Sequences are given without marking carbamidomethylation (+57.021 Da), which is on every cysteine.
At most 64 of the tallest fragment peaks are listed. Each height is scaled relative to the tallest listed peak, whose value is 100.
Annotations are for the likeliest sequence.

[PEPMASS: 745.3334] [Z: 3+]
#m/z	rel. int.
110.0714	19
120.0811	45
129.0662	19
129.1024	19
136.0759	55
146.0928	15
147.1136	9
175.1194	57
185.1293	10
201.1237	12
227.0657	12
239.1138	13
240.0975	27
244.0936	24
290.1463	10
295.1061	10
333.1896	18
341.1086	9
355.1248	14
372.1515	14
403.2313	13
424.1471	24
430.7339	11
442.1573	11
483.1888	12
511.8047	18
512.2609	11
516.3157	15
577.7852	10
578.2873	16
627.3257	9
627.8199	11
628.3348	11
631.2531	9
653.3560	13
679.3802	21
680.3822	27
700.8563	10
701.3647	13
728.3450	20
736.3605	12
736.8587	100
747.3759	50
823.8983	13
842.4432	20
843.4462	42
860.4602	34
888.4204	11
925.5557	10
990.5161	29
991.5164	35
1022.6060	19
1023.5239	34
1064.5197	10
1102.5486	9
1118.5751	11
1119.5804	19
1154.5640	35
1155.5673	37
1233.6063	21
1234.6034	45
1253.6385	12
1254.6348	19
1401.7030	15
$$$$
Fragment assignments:
175.12 → y1+
136.08 → immonium Y
747.38 → y7+
120.08 → immonium F
1155.57 → y10+ 13C
1154.56 → y10+
860.46 → y8+
1023.52 → y9+
244.09 → b2+
842.44 → y8-H2O+
333.19 → y3+
823.90 → y14++
1253.64 → y11+
227.07 → b2-NH3+
442.16 → b5-NH3+
888.42 → y15++
512.26 → y9++
430.73 → y8++
577.79 → y10++
700.86 → y12++
341.11 → b4-NH3+
627.33 → y11++
Rank 1: ENGGTEN[Deamidated]MFVMYLGNKDASR (confidence 0.50); or EN[Deamidated]GGTENMFVMYLGNKDASR (confidence 0.45)
The peaks do not settle the modification site.
Protein match: Laminin subunit alpha-3 (LAMA3, Q16787)
Location: 2427-2446
Measured neutral mass: 2232.978 Da

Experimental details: Sample: Homo sapiens. Experimental condition: material: integrin adhesion complexes from keratinocytes; time: 72 h culture; extract: DTBP-crosslinked integrin adhesion complex isolation, in-gel trypsin digestion. Enzyme: trypsin. Instrument = Q Exactive HF.